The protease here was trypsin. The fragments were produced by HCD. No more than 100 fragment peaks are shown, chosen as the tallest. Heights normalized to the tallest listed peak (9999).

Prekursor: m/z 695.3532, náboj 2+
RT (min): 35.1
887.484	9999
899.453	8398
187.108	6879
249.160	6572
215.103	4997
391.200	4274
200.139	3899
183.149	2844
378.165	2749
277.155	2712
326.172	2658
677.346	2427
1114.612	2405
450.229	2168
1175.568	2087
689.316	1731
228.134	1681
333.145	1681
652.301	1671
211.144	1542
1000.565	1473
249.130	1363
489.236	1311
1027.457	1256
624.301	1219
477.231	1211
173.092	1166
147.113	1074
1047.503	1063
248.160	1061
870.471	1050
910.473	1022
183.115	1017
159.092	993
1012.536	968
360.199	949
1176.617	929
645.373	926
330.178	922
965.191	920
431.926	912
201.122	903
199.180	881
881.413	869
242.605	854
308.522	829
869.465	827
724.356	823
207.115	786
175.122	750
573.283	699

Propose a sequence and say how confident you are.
{"DVYLPIDYYTK": "99%"}

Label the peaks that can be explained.
y1 = 147.11, y2 = 248.16, y5 = 689.32, y7 = 899.45, y7(2+) = 450.23, y8 = 1012.54, b2 = 215.10, b3 = 378.17, a2 = 187.11, int(PID) = 326.17, int(PIDY) = 489.24, int(PIDYY) = 652.30
Looks chimeric with: YLNLPISITNDK (2+, m/z 695.89): b2 = 277.16, b3 = 391.20, y4 = 477.23, y6 = 677.35, y8 = 887.48, y9 = 1000.57, y10 = 1114.61